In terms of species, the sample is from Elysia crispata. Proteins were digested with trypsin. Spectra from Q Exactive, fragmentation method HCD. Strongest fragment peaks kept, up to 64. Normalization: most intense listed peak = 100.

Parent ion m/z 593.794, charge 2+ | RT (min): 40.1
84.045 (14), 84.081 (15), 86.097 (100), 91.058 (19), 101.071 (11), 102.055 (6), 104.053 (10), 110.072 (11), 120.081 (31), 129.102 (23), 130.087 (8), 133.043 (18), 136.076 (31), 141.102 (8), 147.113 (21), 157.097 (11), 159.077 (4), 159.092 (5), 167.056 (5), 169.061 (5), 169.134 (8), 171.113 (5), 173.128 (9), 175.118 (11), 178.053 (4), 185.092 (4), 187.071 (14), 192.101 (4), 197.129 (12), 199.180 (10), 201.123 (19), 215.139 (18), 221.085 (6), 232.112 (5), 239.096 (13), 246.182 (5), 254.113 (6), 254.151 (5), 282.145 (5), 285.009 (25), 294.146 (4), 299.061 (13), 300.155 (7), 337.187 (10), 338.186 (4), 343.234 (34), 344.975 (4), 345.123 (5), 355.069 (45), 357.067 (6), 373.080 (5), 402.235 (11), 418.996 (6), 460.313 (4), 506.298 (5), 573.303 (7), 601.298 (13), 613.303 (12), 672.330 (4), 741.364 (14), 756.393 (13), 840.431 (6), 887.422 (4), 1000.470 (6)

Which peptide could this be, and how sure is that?
EGLMYSYPVK (99%)

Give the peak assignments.
147.11 -> y1, 246.18 -> y2, 343.23 -> y3, 506.30 -> y4, 756.39 -> y6, 187.07 -> b2, 300.16 -> b3, 129.10 -> y1-H2O, 130.09 -> y1-NH3, 169.06 -> b2-H2O, 282.15 -> b3-H2O, 102.06 -> a1, 159.08 -> a2, 84.05 -> E-H2O immonium, 84.08 -> K-NH3 immonium, 86.10 -> L/I immonium, 104.05 -> M immonium, 136.08 -> Y immonium

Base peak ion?
The identity of the m/z 86.097 peak is L/I immonium: the immonium ion of leucine or isoleucine.

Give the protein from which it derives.
Malate dehydrogenase (RRG08_027154, A0AAE1D625), residues 280 to 289.

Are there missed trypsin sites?
There are none.